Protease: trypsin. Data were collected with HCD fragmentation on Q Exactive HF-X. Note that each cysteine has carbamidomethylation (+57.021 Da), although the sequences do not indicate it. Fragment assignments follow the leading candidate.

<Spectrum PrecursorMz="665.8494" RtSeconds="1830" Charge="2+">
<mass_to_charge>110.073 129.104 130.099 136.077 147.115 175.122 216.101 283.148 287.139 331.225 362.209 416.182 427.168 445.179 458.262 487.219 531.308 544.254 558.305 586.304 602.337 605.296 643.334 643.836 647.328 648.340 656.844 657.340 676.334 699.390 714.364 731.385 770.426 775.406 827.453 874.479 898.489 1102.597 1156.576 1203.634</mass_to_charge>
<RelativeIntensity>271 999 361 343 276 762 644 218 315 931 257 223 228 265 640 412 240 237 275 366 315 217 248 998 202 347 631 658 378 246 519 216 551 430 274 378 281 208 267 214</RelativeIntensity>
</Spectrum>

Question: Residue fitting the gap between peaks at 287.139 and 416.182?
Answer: The spacing of 129.043 matches glutamate (E), whose residue mass is 129.043.

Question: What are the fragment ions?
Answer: y(1) (175.122), b(2) (216.101), b(3) (287.139), y(2) (331.225), b(4) (416.182), y(8)^2 (458.262), b(5) (487.219), y(4) (531.308), y(10)^2 (558.305), precursor-H2O^2 (656.844), precursor-NH3^2 (657.340), y(6)-NH3 (714.364), y(6) (731.385), y(7)-NH3 (827.453), y(8)-NH3 (898.489), b(11) (1156.576)

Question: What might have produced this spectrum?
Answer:
  TNAEAIAEAERR (99%)
Further peaks fit a co-eluting peptide: KTDIVVAGADAGSK (2+), giving y(1) (147.115), y(4) (362.209), y(7) (605.296), y(8) (676.334), y(9) (775.406), y(10) (874.479), y(12) (1102.597), y(13) (1203.634)